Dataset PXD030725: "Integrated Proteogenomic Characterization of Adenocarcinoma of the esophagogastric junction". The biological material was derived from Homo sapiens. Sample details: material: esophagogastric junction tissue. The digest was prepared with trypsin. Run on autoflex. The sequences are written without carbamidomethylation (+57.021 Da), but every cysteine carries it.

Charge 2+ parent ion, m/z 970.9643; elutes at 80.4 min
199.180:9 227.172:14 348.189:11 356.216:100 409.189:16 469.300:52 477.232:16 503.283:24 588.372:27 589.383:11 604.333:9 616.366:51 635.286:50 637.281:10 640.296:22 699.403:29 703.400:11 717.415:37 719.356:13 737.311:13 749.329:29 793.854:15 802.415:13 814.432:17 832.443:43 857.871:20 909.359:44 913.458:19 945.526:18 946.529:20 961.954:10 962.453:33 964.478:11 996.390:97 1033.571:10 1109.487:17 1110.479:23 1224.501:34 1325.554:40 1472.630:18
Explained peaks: y3+ at 409.189 | y5+ at 635.286 | y6+ at 749.329 | y7+ at 909.359 | y8+ at 996.390 | y10+ at 1224.501 | y11+ at 1325.554 | y14++ at 857.871 | b2+ at 227.172 | b3+ at 356.216 | b4+ at 469.300 | b5+ at 616.366 | b6+ at 717.415 | b7+ at 832.443 | b8+ at 945.526 | b6-H2O+ at 699.403 | b7-H2O+ at 814.432 | a2+ at 199.180 | a5+ at 588.372 | prec-H2O++ at 961.954 | prec-NH3++ at 962.453 | LFTD internal at 477.232 | LELF internal at 503.283 | b8+ M+1 at 946.529
Putative peptide: LLELFTDLSCNPEMMK
Estimated confidence: very high, 99%
Not ruled out: none in contention
Modifications: only the fixed ones
Elemental formula: C84H137N19O27S3
Monoisotopic mass: 1939.9093 Da
Intensity explained: 79%
Bond coverage: 11 of 15
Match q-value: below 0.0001
Species: Homo sapiens
Precursor neutral mass: 1939.914 Da